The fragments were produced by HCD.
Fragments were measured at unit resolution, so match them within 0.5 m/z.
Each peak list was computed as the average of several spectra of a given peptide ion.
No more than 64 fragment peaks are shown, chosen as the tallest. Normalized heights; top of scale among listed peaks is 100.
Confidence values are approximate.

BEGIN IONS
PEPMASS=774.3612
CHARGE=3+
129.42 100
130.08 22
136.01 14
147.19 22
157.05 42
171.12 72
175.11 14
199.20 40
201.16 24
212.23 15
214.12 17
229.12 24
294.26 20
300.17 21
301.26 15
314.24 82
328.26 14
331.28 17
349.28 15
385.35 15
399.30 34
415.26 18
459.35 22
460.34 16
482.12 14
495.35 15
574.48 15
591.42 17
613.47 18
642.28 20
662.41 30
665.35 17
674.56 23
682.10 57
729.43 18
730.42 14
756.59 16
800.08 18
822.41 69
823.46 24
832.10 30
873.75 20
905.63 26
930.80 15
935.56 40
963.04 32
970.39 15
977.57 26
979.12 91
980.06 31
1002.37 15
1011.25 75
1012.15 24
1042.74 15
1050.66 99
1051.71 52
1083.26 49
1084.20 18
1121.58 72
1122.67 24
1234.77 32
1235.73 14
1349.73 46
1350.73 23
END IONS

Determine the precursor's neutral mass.
Using (m/z − 1.00728) × 3, the mass is 2320.062 Da.

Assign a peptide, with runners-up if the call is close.
GVGSPNFARPTMETFSM(ox)SNFK
Certainty: confident
Not ruled out: nothing close

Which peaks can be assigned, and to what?
- 147.19: y1
- 294.26: y2
- 495.35: y4
- 642.28: y5
- 729.43: y6
- 977.57: y8
- 832.10: y14^2
- 905.63: y15^2
- 1011.25: y17^2
- 674.56: y17^3
- 1083.26: y19^2
- 157.05: b2
- 214.12: b3
- 130.08: y1-17

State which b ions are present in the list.
b2 and b3.

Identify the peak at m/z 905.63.
m/z 905.63 is labelled y15^2, which refers to the last 15 residues (FARPTMETFSMSNFK), charge 2+.

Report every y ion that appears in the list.
y1, y2, y4, y5, y6, y8, y14, y15, y17 and y19.